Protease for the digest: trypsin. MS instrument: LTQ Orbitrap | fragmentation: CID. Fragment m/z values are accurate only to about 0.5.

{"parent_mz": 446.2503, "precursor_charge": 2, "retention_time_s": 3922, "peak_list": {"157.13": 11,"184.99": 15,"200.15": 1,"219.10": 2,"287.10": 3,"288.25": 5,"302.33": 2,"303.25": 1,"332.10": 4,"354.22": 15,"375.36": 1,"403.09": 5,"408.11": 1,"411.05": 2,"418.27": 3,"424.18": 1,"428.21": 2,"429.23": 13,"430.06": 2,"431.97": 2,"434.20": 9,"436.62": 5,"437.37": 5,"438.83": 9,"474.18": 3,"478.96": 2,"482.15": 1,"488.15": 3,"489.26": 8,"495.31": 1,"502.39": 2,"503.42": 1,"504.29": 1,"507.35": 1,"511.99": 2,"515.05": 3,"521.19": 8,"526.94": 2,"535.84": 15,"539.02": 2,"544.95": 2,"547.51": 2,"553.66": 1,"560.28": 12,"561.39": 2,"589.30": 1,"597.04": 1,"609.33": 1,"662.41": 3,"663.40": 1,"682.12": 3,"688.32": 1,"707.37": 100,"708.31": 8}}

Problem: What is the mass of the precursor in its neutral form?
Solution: Applying (m/z − 1.00728) × 2 yields 890.486 Da.

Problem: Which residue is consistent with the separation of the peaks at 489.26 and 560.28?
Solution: Peak-to-peak difference 71.02; matches alanine (A), residue mass 71.04.

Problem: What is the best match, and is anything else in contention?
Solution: AIFAADVGK (confident)

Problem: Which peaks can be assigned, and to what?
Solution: [(157.13, "a2"), (184.99, "b2"), (332.10, "b3"), (354.22, "y7++"), (403.09, "b4"), (418.27, "y4"), (437.37, "p-H2O++"), (474.18, "b5"), (489.26, "y5"), (560.28, "y6"), (561.39, "y6 13C"), (707.37, "y7"), (708.31, "y7 13C")]